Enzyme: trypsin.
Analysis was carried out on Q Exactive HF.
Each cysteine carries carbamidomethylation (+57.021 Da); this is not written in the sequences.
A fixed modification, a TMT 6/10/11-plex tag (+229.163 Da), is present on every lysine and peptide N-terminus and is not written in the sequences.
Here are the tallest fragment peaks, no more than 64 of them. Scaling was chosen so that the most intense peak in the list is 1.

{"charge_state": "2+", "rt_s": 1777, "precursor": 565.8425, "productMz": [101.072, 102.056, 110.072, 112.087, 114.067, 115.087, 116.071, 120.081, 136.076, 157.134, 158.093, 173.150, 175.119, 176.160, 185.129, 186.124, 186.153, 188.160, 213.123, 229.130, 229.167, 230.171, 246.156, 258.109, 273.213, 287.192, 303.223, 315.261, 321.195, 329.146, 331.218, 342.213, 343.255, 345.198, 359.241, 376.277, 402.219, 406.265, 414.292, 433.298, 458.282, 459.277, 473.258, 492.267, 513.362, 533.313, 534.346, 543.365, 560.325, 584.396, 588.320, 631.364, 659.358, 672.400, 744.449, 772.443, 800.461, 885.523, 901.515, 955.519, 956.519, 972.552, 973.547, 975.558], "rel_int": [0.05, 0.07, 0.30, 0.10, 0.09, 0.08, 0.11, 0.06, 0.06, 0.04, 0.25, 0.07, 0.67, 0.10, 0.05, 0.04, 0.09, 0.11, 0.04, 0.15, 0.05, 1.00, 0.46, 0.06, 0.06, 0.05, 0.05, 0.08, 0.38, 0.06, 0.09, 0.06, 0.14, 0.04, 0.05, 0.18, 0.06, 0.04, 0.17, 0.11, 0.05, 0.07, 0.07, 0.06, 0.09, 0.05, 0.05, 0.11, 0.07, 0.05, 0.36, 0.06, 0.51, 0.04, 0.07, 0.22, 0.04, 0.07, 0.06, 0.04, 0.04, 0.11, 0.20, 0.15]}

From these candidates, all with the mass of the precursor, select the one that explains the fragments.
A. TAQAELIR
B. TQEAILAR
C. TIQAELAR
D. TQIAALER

Select B (TQEAILAR). Matched ions (b and y): 3 for A, 12 for B, 7 for C and 5 for D.

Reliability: very strong, 99%
Annotated peaks: 101.072 [immonium Q], 102.056 [immonium E], 112.087 [immonium R-NH3], 158.093 [y1-NH3+], 175.119 [y1+], 229.130 [y2-NH3+], 230.171 [whole tag], 246.156 [y2+], 303.223 [a1+], 329.146 [int(QEA)], 331.218 [b1+], 342.213 [y3-NH3+], 359.241 [y3+], 459.277 [b2+], 543.365 [y5+], 560.325 [a3+], 588.320 [b3+], 631.364 [a4+], 659.358 [b4+], 672.400 [y6+], 744.449 [a5+], 772.443 [b5+], 800.461 [y7+], 885.523 [b6+]